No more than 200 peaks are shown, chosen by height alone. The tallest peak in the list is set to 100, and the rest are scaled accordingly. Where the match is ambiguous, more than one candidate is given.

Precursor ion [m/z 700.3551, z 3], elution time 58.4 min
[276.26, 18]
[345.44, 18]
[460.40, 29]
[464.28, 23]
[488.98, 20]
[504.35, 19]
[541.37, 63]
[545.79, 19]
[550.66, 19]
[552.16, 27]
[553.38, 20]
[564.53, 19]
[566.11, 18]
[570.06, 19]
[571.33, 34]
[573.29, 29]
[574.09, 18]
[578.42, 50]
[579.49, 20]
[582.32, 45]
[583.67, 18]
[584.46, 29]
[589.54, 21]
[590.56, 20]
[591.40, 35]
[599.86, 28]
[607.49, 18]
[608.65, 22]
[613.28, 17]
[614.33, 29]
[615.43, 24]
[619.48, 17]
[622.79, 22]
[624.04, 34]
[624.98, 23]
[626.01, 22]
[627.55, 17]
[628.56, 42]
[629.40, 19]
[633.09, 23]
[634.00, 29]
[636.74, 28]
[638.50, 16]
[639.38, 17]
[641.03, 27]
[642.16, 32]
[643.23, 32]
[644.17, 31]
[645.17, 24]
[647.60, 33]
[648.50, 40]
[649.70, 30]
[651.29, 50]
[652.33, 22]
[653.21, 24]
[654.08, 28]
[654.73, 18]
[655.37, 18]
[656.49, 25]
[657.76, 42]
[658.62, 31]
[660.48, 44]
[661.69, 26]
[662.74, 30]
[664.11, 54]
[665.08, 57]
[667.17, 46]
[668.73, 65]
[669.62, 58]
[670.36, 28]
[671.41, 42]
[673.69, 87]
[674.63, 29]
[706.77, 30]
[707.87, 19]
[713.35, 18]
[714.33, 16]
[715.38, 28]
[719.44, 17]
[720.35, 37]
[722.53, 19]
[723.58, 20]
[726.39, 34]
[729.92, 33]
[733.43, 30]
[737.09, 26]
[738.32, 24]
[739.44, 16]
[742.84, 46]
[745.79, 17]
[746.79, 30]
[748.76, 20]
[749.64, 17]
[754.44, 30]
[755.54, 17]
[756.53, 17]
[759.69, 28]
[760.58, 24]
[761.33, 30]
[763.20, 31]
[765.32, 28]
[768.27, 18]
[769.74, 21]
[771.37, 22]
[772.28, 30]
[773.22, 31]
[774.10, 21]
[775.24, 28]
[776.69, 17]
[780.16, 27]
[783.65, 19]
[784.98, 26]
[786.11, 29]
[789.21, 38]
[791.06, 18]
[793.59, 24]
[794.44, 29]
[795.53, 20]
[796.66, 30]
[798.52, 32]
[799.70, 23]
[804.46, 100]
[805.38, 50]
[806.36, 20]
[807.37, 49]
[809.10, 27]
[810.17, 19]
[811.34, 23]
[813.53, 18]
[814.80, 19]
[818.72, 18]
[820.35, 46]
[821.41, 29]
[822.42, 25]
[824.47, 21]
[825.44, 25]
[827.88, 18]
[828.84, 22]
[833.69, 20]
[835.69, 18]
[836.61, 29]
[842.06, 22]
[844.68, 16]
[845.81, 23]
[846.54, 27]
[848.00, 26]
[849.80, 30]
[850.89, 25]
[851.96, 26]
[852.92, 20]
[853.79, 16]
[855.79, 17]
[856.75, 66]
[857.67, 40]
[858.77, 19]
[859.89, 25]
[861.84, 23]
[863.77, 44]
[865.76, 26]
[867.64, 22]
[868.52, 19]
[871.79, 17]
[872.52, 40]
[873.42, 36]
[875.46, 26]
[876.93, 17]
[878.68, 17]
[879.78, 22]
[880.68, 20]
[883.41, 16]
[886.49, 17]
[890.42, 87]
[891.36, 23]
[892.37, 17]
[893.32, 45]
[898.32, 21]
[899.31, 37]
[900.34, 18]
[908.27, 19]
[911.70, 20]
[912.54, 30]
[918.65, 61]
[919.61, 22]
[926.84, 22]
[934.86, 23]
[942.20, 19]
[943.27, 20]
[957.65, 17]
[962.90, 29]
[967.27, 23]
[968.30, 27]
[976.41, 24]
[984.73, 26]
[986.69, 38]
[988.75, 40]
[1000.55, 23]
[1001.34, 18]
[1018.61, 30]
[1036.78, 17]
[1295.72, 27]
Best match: [+57.0215]-HAVVNLINYQDDAELATR
Posterior probability: 0.45
Could also be: H[+57.0215]AVVNLINYQDDAELATR, probability 0.25
The peaks do not settle the modification site.
Observed mass: 2098.043 Da
Annotation for the leading candidate: y2 = 276.26; y4 = 460.40; b4 = 464.28; b9++ = 541.37; b5 = 578.42; b5 M+1 = 579.49; y10++ = 591.40; y11++ = 648.50; y6 = 660.48; b12++ = 720.35; y13++ = 761.33; y14++ = 818.72; b14++ = 820.35; y8 = 890.42; y8 M+1 = 891.36; b16++ = 912.54; b8 = 918.65; b8 M+1 = 919.61; y9 = 1018.61; y11 = 1295.72

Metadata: The study covers Mus musculus and Rattus norvegicus. Conditions of this sample: material: brain membrane fraction; treatment: affinity purification with anti-RTN4R; method: Orbitrap Elite, CID top10. Peptides were generated by digestion with trypsin. Fragment tolerance: 0.5 m/z.